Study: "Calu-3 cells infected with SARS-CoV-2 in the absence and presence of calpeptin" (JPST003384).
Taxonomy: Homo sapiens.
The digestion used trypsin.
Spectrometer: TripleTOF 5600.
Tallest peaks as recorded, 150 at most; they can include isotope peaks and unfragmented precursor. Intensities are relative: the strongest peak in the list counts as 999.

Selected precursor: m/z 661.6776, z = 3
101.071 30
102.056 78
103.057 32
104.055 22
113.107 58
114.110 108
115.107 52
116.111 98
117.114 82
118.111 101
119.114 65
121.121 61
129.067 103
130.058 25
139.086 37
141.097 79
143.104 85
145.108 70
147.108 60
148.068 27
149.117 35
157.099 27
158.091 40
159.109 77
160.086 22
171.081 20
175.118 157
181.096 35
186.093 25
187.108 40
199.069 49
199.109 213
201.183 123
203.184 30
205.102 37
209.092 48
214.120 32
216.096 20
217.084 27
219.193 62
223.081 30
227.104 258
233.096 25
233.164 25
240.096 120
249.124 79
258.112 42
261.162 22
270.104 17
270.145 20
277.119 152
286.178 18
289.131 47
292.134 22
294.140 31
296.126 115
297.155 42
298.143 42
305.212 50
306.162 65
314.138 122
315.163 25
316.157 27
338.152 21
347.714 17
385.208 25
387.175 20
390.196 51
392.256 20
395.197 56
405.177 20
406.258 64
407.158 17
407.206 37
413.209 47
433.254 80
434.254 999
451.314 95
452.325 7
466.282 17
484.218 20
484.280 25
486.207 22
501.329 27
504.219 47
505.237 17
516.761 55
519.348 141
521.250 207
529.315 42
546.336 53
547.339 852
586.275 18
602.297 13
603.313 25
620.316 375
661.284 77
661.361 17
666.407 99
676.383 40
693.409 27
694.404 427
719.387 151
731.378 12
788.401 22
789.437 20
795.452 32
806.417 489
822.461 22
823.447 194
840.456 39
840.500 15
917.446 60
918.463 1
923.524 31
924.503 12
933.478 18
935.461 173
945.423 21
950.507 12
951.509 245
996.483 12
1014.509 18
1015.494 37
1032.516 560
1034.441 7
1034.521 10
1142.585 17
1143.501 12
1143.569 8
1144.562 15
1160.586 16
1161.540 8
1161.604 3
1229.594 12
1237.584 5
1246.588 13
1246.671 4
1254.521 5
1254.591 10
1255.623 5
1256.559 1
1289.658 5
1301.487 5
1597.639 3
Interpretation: [+304.2054]-EIFEQPESVVNTMR, 0.99
Modifications: an iTRAQ 8-plex tag on the N-terminus
Formula: C79[13C]7H139N22[15N]O28S
Calculated mass: 1982.0086 Da
Explained intensity: 72%
Cleavages seen: 13 of 13
Source protein: Glutamine--fructose-6-phosphate aminotransferase [isomerizing] 1 (GFPT1, Q06210)
Taxon: Homo sapiens
Observed mass: 1982.011 Da
Fragment ions: immonium Q at 101.071, immonium E at 102.056, immonium M at 104.055, tag reporter at 113.107, tag reporter at 114.110, tag reporter at 115.107, tag reporter at 116.111, tag reporter at 117.114, tag reporter at 118.111, tag reporter at 119.114, tag reporter at 121.121, y1-NH3 at 158.091, y1 at 175.118, int SV at 187.108, int PE-CO at 199.109, int TM-CO at 205.102, int PE-H2O at 209.092, int VN at 214.120, int NT at 216.096, int PE at 227.104, int TM at 233.096, int IF-CO at 233.164, int FE-CO at 249.124, int IF at 261.162, int FE at 277.119, int SVV at 286.178, y2-NH3 at 289.131, int VNT-H2O at 297.155, whole tag at 305.212, y2 at 306.162, int VNT at 315.163, y7-NH3²⁺ at 395.197, int FEQ at 405.177, a1 at 406.258, y3 at 407.206, b1 at 434.254, y4-NH3 at 504.219, y9²⁺ at 516.761, a2 at 519.348, y4 at 521.250, b2 at 547.339, y5 at 620.316, a3 at 666.407, b3 at 694.404, y6 at 719.387, y7-H2O at 788.401, a4 at 795.452, y7 at 806.417, b4 at 823.447, y8-H2O at 917.446, y8 at 935.461, b5 at 951.509, y9-H2O at 1014.509, y9-NH3 at 1015.494, y9 at 1032.516